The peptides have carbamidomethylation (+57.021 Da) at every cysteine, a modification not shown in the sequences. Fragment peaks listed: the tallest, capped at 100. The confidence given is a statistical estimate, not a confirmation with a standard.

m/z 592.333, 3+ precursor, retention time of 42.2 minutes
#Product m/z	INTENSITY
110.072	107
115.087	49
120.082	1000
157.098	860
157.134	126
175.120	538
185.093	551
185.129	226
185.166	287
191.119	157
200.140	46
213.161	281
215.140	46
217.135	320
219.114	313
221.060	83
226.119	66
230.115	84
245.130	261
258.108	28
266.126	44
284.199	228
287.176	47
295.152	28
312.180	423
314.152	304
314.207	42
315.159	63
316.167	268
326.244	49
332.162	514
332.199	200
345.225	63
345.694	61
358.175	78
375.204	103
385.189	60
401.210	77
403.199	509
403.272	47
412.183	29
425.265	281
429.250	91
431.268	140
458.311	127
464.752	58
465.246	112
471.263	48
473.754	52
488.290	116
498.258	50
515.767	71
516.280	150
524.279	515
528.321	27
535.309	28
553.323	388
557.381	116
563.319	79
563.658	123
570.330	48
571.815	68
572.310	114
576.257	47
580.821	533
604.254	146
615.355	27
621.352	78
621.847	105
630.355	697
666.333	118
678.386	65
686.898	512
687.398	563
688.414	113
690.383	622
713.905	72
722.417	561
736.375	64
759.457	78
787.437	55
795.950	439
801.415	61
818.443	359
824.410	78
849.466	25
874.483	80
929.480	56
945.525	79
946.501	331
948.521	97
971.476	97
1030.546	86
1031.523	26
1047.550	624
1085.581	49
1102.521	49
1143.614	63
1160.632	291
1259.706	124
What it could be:
* SPFAIVITQQHQIHR, 0.99
Molecular formula: C80H127N25O21
Intensity explained: 88%
Bond coverage: 14 of 14
Observed mass: 1773.977 Da
Explained peaks: {"y1": 175.12, "y2": 312.18, "y3": 425.27, "y4": 553.32, "y5": 690.38, "y5++": 345.69, "y6": 818.44, "y7": 946.50, "y7++": 473.75, "y8": 1047.55, "y8++": 524.28, "y9": 1160.63, "y9++": 580.82, "y10": 1259.71, "y10++": 630.36, "y11++": 686.90, "y12++": 722.42, "y13++": 795.95, "y14+++": 563.32, "b2": 185.09, "b3": 332.16, "b4": 403.20, "b5": 516.28, "b6": 615.36, "y2-NH3": 295.15, "y4-H2O": 535.31, "y6-NH3": 801.42, "y6-NH3++": 401.21, "y7-NH3": 929.48, "y7-NH3++": 465.25, "y8-NH3++": 515.77, "y9-NH3": 1143.61, "y9-H2O++": 571.82, "y9-NH3++": 572.31, "y10-H2O++": 621.35, "y10-NH3++": 621.85, "y11-NH3++": 678.39, "y12-NH3++": 713.91, "y13-NH3++": 787.44, "b3-H2O": 314.15, "b4-H2O": 385.19, "a2": 157.10, "a4": 375.20, "a5": 488.29, "internal AI-CO": 157.13, "internal AI": 185.13, "internal IV-CO": 185.17, "internal FA-CO": 191.12, "internal IV": 213.16, "internal IT": 215.14, "internal PF-CO": 217.14, "internal FA": 219.11, "internal TQ": 230.12, "internal PF": 245.13, "internal QH": 266.13, "internal AIV": 284.20, "internal VIT": 314.21, "internal PFA": 316.17, "internal IVI": 326.24, "internal FAI": 332.20, "internal TQQ": 358.18, "internal PFAI": 429.25, "internal FAIV": 431.27, "internal PFAIV": 528.32, "immonium H": 110.07, "immonium F": 120.08, "y14+++ 13C": 563.66, "y11++ 13C": 687.40}

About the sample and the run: The biological source of the sample is Homo sapiens. Spectra were acquired by HCD fragmentation.